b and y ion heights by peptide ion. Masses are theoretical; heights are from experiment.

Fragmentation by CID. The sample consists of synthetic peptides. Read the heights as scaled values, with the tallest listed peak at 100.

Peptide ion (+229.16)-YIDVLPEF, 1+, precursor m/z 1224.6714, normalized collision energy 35
* 392.18:1 (y3+)
* 393.23:5 (b1+)
* 506.32:6 (b2+)
* 621.34:72 (b3+)
* 719.36:2 (y6+)
* 720.41:61 (b4+)
* 832.45:2 (y7+)
* 833.50:100 (b5+)
* 930.55:2 (b6+)
* 1059.59:15 (b7+)

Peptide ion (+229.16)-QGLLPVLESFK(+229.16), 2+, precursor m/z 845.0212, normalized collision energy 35
* 358.23:10 (b1+)
* 376.28:8 (y1+)
* 415.25:13 (b2+)
* 523.34:6 (y2+)
* 524.82:1 (y7++)
* 528.33:51 (b3+)
* 610.38:24 (y3+)
* 641.42:75 (b4+)
* 738.47:3 (b5+)
* 739.42:11 (y4+)
* 837.54:6 (b6+)
* 852.50:8 (y5+)
* 950.62:7 (b7+)
* 951.57:5 (y6+)
* 1048.62:100 (y7+)
* 1079.67:13 (b8+)
* 1161.71:23 (y8+)
* 1166.70:3 (b9+)
* 1274.79:3 (y9+)
* 1313.77:3 (b10+)
* 1331.81:17 (y10+)

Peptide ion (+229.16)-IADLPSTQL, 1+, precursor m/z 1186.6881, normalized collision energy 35
* 343.25:3 (b1+)
* 414.29:8 (b2+)
* 529.32:100 (b3+)
* 545.29:8 (y5+)
* 642.40:70 (b4+)
* 658.38:5 (y6+)
* 739.46:5 (b5+)
* 826.49:9 (b6+)
* 844.44:2 (y8+)
* 927.53:14 (b7+)
* 1055.59:34 (b8+)

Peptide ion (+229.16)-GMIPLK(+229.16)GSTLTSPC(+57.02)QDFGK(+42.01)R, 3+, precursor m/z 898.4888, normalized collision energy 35
* 287.19:11 (b1+)
* 345.22:3 (y2+)
* 396.70:1 (y6++)
* 402.25:5 (y3+)
* 418.23:25 (b2+)
* 476.72:2 (y7++)
* 525.25:8 (y8++)
* 531.32:31 (b3+)
* 549.31:74 (y4+)
* 568.76:5 (y9++)
* 578.37:10 (b7++)
* 619.29:4 (y10++)
* 621.89:17 (b8++)
* 628.37:7 (b4+)
* 664.34:9 (y5+)
* 672.41:22 (b9++)
* 675.83:8 (y11++)
* 726.35:5 (y12++)
* 728.95:34 (b10++)
* 741.45:12 (b5+)
* 769.87:9 (y13++)
* 779.48:45 (b11++)
* 792.40:13 (y6+)
* 798.38:8 (y14++)
* 822.99:39 (b12++)
* 871.52:41 (b13++)
* 951.53:11 (b14++)
* 952.43:10 (y7+)
* 977.01:9 (y15++)
* 1015.56:4 (b15++)
* 1033.55:10 (y16++)
* 1049.48:40 (y8+)
* 1073.08:100 (b16++)
* 1082.08:79 (y17++)
* 1098.71:6 (b6+)
* 1136.52:27 (y9+)
* 1138.62:21 (y18++)
* 1146.61:13 (b17++)
* 1155.73:8 (b7+)
* 1175.12:6 (b18++)
* 1204.14:3 (y19++)
* 1237.56:30 (y10+)
* 1242.76:4 (b8+)
* 1260.17:20 (b19++)
* 1343.81:2 (b9+)
* 1350.65:7 (y11+)
* 1451.69:5 (y12+)
* 1456.90:3 (b10+)
* 1538.73:2 (y13+)
* 1557.94:4 (b11+)
* 1595.75:7 (y14+)
* 1644.98:3 (b12+)

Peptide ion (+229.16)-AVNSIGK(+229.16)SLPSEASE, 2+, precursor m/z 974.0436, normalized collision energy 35
* 301.21:6 (b1+)
* 400.28:10 (b2+)
* 514.32:11 (b3+)
* 564.86:16 (b7++)
* 601.35:18 (b4+)
* 608.38:42 (b8++)
* 619.26:28 (y6+)
* 664.92:71 (b9++)
* 673.87:1 (y11++)
* 713.45:5 (b10++)
* 714.43:24 (b5+)
* 732.34:5 (y7+)
* 756.96:21 (b11++)
* 771.46:6 (b6+)
* 819.37:2 (y8+)
* 821.48:100 (b12++)
* 823.94:3 (y14++)
* 857.00:76 (b13++)
* 900.52:60 (b14++)
* 1128.71:14 (b7+)
* 1176.63:3 (y9+)
* 1215.75:18 (b8+)
* 1233.65:20 (y10+)
* 1328.83:44 (b9+)
* 1346.74:5 (y11+)
* 1433.77:7 (y12+)
* 1547.81:7 (y13+)
* 1646.88:4 (y14+)

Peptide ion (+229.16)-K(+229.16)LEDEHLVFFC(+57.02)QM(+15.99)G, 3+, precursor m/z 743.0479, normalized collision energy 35
* 223.07:3 (y2+)
* 351.13:7 (y3+)
* 415.28:7 (b3++)
* 472.79:14 (b4++)
* 511.16:14 (y4+)
* 537.32:7 (b5++)
* 587.43:6 (b1+)
* 605.85:25 (b6++)
* 642.28:4 (y10++)
* 658.23:18 (y5+)
* 662.39:38 (b7++)
* 699.79:8 (y11++)
* 700.51:8 (b2+)
* 711.92:93 (b8++)
* 785.46:100 (b9++)
* 805.30:18 (y6+)
* 829.55:3 (b3+)
* 858.99:68 (b10++)
* 904.37:4 (y7+)
* 939.01:29 (b11++)
* 944.58:6 (b4+)
* 1003.03:46 (b12++)
* 1017.45:3 (y8+)
* 1073.62:1 (b5+)
* 1283.55:1 (y10+)

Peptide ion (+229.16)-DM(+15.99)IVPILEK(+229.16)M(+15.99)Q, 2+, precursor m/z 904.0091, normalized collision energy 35
* 345.20:16 (b1+)
* 492.23:9 (b2+)
* 605.32:24 (b3+)
* 651.37:9 (y3+)
* 704.39:69 (b4+)
* 757.46:24 (b9++)
* 780.41:7 (y4+)
* 801.44:2 (b5+)
* 830.97:44 (b10++)
* 914.52:9 (b6+)
* 1027.61:7 (b7+)
* 1103.63:100 (y7+)
* 1156.65:13 (b8+)
* 1202.70:20 (y8+)
* 1315.79:7 (y9+)
* 1462.82:4 (y10+)
* 1513.91:4 (b9+)

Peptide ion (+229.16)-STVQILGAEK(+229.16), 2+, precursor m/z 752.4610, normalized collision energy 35
* 317.20:7 (b1+)
* 376.28:38 (y1+)
* 418.25:20 (b2+)
* 505.32:21 (y2+)
* 517.32:33 (b3+)
* 576.36:21 (y3+)
* 633.38:100 (y4+)
* 645.38:78 (b4+)
* 746.46:54 (y5+)
* 758.46:36 (b5+)
* 859.55:33 (y6+)
* 871.55:55 (b6+)
* 928.57:20 (b7+)
* 987.60:42 (y7+)
* 999.60:25 (b8+)
* 1086.67:14 (y8+)
* 1128.65:27 (b9+)
* 1187.72:14 (y9+)

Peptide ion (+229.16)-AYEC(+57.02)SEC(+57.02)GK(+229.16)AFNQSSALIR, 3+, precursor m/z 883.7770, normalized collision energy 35
* 288.20:2 (y2+)
* 301.21:17 (b1+)
* 401.29:5 (y3+)
* 444.75:3 (y8++)
* 464.27:17 (b2+)
* 472.32:8 (y4+)
* 559.36:8 (y5+)
* 593.31:41 (b3+)
* 646.39:20 (y6+)
* 732.43:12 (y11++)
* 753.34:23 (b4+)
* 760.94:19 (y12++)
* 772.37:84 (b9++)
* 774.45:20 (y7+)
* 807.89:86 (b10++)
* 840.38:25 (b5+)
* 840.96:100 (y13++)
* 888.49:12 (y8+)
* 905.48:14 (y14++)
* 938.44:50 (b12++)
* 948.99:9 (y15++)
* 969.42:41 (b6+)
* 1002.47:31 (b13++)
* 1029.01:69 (y16++)
* 1035.56:36 (y9+)
* 1045.99:22 (b14++)
* 1089.50:31 (b15++)
* 1093.53:47 (y17++)
* 1106.60:42 (y10+)
* 1125.02:67 (b16++)
* 1129.45:12 (b7+)
* 1175.06:81 (y18++)
* 1181.56:64 (b17++)
* 1186.47:8 (b8+)
* 1238.11:62 (b18++)
* 1463.85:2 (y11+)
* 1520.87:5 (y12+)
* 1543.73:2 (b9+)
* 1614.77:2 (b10+)
* 1680.91:2 (y13+)

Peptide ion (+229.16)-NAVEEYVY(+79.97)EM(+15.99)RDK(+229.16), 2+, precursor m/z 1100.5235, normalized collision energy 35
* 344.21:7 (b1+)
* 376.28:100 (y1+)
* 415.25:16 (b2+)
* 491.30:9 (y2+)
* 514.32:23 (b3+)
* 633.29:2 (y7++)
* 643.36:33 (b4+)
* 647.40:10 (y3+)
* 714.83:3 (y8++)
* 772.40:34 (b5+)
* 779.35:5 (y9++)
* 794.44:19 (y4+)
* 843.87:6 (y10++)
* 855.38:7 (b11++)
* 893.40:7 (y11++)
* 912.89:19 (b12++)
* 923.48:8 (y5+)
* 928.92:20 (y12++)
* 935.47:37 (b6+)
* 1034.54:43 (b7+)
* 1166.51:13 (y6+)
* 1265.58:5 (y7+)
* 1277.57:12 (b8+)
* 1406.61:27 (b9+)
* 1428.64:15 (y8+)
* 1553.64:3 (b10+)
* 1557.69:6 (y9+)
* 1686.73:7 (y10+)
* 1709.74:6 (b11+)
* 1785.80:2 (y11+)
* 1824.77:40 (b12+)
* 1856.83:2 (y12+)

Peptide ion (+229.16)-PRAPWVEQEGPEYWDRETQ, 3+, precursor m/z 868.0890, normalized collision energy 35
* 248.12:1 (y2+)
* 326.21:2 (b4++)
* 419.25:9 (b5++)
* 468.78:16 (b6++)
* 483.32:3 (b2+)
* 499.22:2 (y7++)
* 533.27:88 (y4+)
* 554.36:4 (b3+)
* 597.34:64 (b8++)
* 612.27:13 (y9++)
* 640.78:7 (y10++)
* 648.29:49 (y5+)
* 651.41:3 (b4+)
* 661.86:100 (b9++)
* 690.37:72 (b10++)
* 705.30:3 (y11++)
* 738.89:11 (b11++)
* 769.33:6 (y12++)
* 803.41:68 (b12++)
* 833.85:4 (y13++)
* 834.37:44 (y6+)
* 837.49:25 (b5+)
* 884.95:26 (b13++)
* 936.56:20 (b6+)
* 976.43:2 (y15++)
* 977.99:5 (b14++)
* 997.44:40 (y7+)
* 1024.95:3 (y16++)
* 1035.50:67 (b15++)
* 1060.47:3 (y17++)
* 1065.60:33 (b7+)
* 1113.55:4 (b16++)
* 1126.48:6 (y8+)
* 1138.52:4 (y18++)
* 1178.07:24 (b17++)
* 1193.66:11 (b8+)
* 1223.53:69 (y9+)
* 1228.60:23 (b18++)
* 1280.55:52 (y10+)
* 1322.71:21 (b9+)
* 1379.73:14 (b10+)
* 1409.60:13 (y11+)
* 1537.66:5 (y12+)
* 1605.82:1 (b12+)
* 1666.70:4 (y13+)
* 1765.77:2 (y14+)

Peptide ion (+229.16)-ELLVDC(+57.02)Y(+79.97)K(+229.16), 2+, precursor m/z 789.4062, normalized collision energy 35
* 359.21:36 (b1+)
* 376.28:55 (y1+)
* 472.30:44 (b2+)
* 553.76:2 (y6++)
* 585.38:76 (b3+)
* 619.31:10 (y2+)
* 684.45:57 (b4+)
* 779.34:87 (y3+)
* 799.48:100 (b5+)
* 894.36:65 (y4+)
* 959.51:8 (b6+)
* 993.43:51 (y5+)
* 1106.52:34 (y6+)
* 1202.54:13 (b7+)
* 1219.60:26 (y7+)